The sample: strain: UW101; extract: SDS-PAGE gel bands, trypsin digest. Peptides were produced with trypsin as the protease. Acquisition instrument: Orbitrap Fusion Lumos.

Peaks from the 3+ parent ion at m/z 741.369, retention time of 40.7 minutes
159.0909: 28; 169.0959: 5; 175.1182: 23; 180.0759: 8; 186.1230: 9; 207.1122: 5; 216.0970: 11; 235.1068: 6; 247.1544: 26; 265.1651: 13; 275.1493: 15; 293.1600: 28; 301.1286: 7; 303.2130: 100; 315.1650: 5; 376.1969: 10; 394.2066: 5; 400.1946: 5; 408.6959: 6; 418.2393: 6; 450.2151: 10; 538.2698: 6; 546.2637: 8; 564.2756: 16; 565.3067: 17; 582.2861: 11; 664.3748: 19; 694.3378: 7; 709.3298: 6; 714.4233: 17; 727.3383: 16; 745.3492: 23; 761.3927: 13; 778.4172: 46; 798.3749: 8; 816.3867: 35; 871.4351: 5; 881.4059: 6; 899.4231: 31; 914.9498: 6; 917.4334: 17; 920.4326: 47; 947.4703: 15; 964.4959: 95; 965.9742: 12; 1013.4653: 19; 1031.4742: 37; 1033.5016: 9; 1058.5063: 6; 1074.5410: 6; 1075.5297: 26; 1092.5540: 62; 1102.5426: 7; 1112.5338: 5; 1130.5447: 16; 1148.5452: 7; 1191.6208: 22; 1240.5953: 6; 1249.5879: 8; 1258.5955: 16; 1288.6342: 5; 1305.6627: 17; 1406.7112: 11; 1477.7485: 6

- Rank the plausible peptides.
  [Acetyl]-HLTSTYATNVQWNVFDKR
Match confidence: 85%
Next best: none close

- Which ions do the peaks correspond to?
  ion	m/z
immonium W	159.0909
y1	175.1182
b1	180.0759
internal-YA-CO	207.1122
internal-TN	216.0970
internal-YA	235.1068
a2	265.1651
b2-H2O	275.1493
b2	293.1600
internal-WN	301.1286
y2	303.2130
internal-TNV	315.1650
b3-H2O	376.1969
b3	394.2066
internal-WNV	400.1946
b7²⁺	408.6959
y3	418.2393
b8-H2O²⁺	450.2151
y8-NH3²⁺	538.2698
b5-H2O	564.2756
y4	565.3067
b5	582.2861
y5	664.3748
b6-H2O	727.3383
b6	745.3492
y6-NH3	761.3927
y6	778.4172
b7-H2O	798.3749
b7	816.3867
y14²⁺	871.4351
b8-H2O	899.4231
y15²⁺	914.9498
b8	917.4334
y7-NH3	947.4703
y7	964.4959
b9-H2O	1013.4653
b9	1031.4742
y8-H2O	1074.5410
y8-NH3	1075.5297
y8	1092.5540
a10	1102.5426
b10-H2O	1112.5338
b10	1130.5447
y9	1191.6208
b11-H2O	1240.5953
b11	1258.5955
y10-NH3	1288.6342
y10	1305.6627
y11	1406.7112
y12	1477.7485

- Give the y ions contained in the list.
  y1, y2, y3, y4, y5, y6, y7, y8, y9, y10, y11, y12, y14 and y15.

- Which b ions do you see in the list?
  b1, b2, b3, b5, b6, b7, b8, b9, b10 and b11.

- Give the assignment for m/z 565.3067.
  The ion y4 accounts for m/z 565.3067: the last 4 residues (FDKR), charge 1+.

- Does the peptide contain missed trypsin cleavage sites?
  1 skipped, after K17.